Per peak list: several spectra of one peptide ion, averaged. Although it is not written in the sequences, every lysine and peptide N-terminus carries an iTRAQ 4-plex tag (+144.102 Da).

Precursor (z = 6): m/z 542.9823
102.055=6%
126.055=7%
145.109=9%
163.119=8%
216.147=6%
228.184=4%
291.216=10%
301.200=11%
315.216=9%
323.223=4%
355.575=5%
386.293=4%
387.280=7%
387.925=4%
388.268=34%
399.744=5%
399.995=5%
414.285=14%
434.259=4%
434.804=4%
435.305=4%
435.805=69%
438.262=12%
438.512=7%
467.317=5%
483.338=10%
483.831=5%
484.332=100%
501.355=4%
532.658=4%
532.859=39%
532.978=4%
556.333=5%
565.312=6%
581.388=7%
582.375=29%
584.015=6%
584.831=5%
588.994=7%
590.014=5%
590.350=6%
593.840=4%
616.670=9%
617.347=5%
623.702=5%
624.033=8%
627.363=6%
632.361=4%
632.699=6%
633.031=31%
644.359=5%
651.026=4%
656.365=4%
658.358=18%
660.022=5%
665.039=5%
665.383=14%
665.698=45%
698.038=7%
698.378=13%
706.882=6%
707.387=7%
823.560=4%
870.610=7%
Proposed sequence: AVVVS(ph)PKEENKATEPPPPPKIPK (prob. 95%)
Modifications: phosphorylation on S5; Elemental formula: C132[13C]15H247N33[15N]5O41P; Share of listed intensity explained: 64%; Backbone bonds with an ion: 14 of 22; Stretches of unproven order: V4-K11, T13-E14
Marked peaks: y1 at 291.216; y2 at 388.268; y3 at 501.355; y4 2+ at 387.280; y5 at 870.610; y5 2+ at 435.805; y6 2+ at 484.332; y6 3+ at 323.223; y7 2+ at 532.859; y7 3+ at 355.575; y8 2+ at 581.388; y8 3+ at 387.925; b1 at 216.147; b2 at 315.216; b3 at 414.285; b11 3+ at 565.312; b12 3+ at 588.994; b14 3+ at 665.698; b15 3+ at 698.038; y3-H2O at 483.338; b5-H3PO4 at 582.375; a3 at 386.293; int. PPK at 467.317; imm(E) at 102.055; whole tag at 145.109; b15 3+ iso1 at 698.378

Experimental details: Taxonomy: Mus musculus. Peptides were fragmented with HCD.